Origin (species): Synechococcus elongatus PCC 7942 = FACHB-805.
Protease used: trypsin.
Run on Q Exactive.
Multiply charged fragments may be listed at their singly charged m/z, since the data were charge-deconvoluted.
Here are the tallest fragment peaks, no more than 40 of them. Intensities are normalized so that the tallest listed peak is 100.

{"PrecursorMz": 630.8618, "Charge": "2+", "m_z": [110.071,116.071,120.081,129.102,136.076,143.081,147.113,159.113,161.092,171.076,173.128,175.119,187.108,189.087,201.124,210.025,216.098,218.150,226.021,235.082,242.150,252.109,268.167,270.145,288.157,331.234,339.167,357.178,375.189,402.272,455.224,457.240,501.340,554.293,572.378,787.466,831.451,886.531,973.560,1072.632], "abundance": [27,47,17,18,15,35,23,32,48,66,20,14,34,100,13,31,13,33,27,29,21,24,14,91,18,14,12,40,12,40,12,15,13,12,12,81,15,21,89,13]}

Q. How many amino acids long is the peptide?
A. The peptide is 13 residues long.

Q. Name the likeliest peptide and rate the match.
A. STVSVNTAVALAK (0.99)

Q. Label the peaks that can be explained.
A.
* 129.102 = y1-H2O
* 147.113 = y1
* 159.113 = internal VS-CO
* 161.092 = a2
* 171.076 = b2-H2O
* 187.108 = internal VS
* 189.087 = b2
* 201.124 = y2-NH3
* 216.098 = internal NT
* 218.150 = y2
* 242.150 = internal AVA
* 270.145 = b3-H2O
* 288.157 = b3
* 331.234 = y3
* 357.178 = b4-H2O
* 375.189 = b4
* 402.272 = y4
* 501.340 = y5
* 572.378 = y6
* 787.466 = y8
* 886.531 = y9
* 973.560 = y10
* 1072.632 = y11

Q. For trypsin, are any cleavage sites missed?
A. Missed cleavages: none.